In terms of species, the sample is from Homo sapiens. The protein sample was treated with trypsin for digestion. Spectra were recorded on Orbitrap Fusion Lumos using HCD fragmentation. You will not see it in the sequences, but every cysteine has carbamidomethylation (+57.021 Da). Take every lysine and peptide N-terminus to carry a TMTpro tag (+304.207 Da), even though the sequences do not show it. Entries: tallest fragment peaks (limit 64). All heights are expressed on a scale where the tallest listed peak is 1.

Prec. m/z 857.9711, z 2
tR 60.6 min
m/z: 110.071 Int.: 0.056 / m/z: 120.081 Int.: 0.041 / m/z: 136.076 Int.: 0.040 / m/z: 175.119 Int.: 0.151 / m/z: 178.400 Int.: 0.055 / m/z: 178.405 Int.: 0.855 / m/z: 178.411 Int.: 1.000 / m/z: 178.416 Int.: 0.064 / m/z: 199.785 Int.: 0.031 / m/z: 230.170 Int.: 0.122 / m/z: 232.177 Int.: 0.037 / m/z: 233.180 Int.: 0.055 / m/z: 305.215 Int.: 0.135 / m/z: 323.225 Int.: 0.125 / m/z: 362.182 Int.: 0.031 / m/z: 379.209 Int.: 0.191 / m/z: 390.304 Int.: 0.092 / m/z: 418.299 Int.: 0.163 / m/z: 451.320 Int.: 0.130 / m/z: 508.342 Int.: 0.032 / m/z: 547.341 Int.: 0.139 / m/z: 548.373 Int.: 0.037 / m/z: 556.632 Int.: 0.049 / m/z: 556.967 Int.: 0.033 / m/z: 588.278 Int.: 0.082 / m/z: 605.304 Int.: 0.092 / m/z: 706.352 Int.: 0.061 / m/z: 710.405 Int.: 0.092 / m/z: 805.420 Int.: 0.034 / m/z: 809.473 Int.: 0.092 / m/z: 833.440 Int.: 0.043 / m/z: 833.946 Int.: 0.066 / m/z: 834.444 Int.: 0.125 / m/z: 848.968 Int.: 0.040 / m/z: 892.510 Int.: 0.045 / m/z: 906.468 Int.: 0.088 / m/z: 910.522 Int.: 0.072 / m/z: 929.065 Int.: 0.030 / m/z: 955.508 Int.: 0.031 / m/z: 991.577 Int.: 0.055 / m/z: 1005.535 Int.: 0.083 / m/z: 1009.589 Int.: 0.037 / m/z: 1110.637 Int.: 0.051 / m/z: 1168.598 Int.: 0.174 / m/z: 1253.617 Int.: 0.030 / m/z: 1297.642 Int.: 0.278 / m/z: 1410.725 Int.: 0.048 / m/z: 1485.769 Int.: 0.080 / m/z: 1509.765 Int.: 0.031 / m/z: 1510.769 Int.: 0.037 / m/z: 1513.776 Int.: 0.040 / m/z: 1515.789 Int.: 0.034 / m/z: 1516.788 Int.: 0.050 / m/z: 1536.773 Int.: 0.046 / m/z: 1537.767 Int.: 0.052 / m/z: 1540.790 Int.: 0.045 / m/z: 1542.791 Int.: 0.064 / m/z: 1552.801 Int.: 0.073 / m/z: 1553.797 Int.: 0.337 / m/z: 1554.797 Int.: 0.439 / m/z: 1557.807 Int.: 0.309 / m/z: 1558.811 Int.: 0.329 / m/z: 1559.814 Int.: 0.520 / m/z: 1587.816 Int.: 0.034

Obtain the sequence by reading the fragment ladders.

Converting the precursor at m/z 857.9711 (2+) to neutral mass gives 1713.928 Da.

Reading the y ions from the C-terminus, with water plus a proton (19.018) as the start:
y1 175.119: +156.101 = R
y3 379.209: +204.090 = a gap that may be F + G (this step gives no order)
y5 605.304: +226.095 = a gap that may be E + P (this step gives no order)
y6 706.352: +101.048 = T
y7 805.420: +99.068 = V
y8 906.468: +101.048 = T
y9 1005.535: +99.067 = V
y10 1168.598: +163.063 = Y
y11 1297.642: +129.044 = E
From the final y ion to the whole peptide (MH+): 417.29 = L/I with the terminal +304.21

b ions in order from the N-terminus, measured from a proton (1.007):
b1 418.299: +417.292 = L/I with the terminal +304.21
b2 547.341: +129.042 = E
b3 710.405: +163.064 = Y
b4 809.473: +99.068 = V
b5 910.522: +101.049 = T
b6 1009.589: +99.067 = V
b7 1110.637: +101.048 = T

So far the sequence reads LEYVTVT(226.095 Da)(204.090 Da)R, with masses in place of the unread parts. L stands for leucine or isoleucine, which have the same mass.

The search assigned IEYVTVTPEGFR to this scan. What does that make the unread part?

226.095 = PE (calculated 226.095)
204.090 = GF (calculated 204.090)
Its calculated mass is 1713.926 Da, and the precursor gives 1713.928.

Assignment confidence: 99%
Peak identities: y1 175.119 | y3 379.209 | y5 605.304 | y6 706.352 | y7 805.420 | y8 906.468 | y9 1005.535 | y10 1168.598 | y11 1297.642 | b1 418.299 | b2 547.341 | b3 710.405 | b4 809.473 | b5 910.522 | b6 1009.589 | b7 1110.637 | y3-NH3 362.182 | y5-NH3 588.278 | b5-H2O 892.510 | b6-H2O 991.577 | a1 390.304 | p-H2O++ 848.968 | F immonium 120.081 | Y immonium 136.076 | tag ion 305.215